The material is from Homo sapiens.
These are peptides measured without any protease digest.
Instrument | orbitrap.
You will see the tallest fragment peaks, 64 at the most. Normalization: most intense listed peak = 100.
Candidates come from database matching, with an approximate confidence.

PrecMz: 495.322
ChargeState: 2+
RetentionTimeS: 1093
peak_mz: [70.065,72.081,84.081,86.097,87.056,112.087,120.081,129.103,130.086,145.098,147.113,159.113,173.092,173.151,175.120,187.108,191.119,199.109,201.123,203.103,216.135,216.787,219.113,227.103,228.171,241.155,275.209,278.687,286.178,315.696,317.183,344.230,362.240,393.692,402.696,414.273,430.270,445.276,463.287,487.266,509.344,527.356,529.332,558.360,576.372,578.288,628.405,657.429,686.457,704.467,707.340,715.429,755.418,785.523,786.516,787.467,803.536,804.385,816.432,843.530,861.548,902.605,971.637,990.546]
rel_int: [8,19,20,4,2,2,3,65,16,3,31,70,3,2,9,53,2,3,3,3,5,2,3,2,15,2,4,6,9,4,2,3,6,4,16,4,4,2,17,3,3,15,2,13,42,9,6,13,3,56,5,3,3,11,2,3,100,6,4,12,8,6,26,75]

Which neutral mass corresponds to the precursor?
The expression (m/z − 1.00728) × 2 evaluates to 988.629 Da.

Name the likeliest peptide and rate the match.
SVVKITSKK
Confidence: almost certain

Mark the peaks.
803.536	y7
159.113	a2
129.103	y1-H2O
704.467	y6
187.108	b2
576.372	y5
147.113	y1
84.081	immonium K-NH3
72.081	immonium V
463.287	y4
130.086	y1-NH3
527.356	b5
228.171	int VK
558.360	y5-H2O
843.530	b8
785.523	y7-H2O
286.178	b3
628.405	b6
362.240	y3
902.605	y8
216.135	int SK
430.270	int KITS
414.273	b4
86.097	immonium L/I
275.209	y2
686.457	y6-H2O
344.230	y3-H2O
509.344	b5-H2O
445.276	y4-H2O
317.183	int TSK
786.516	y7-NH3

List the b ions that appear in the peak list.
b2, b3, b4, b5, b6 and b8.

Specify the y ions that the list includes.
y1, y2, y3, y4, y5, y6, y7 and y8.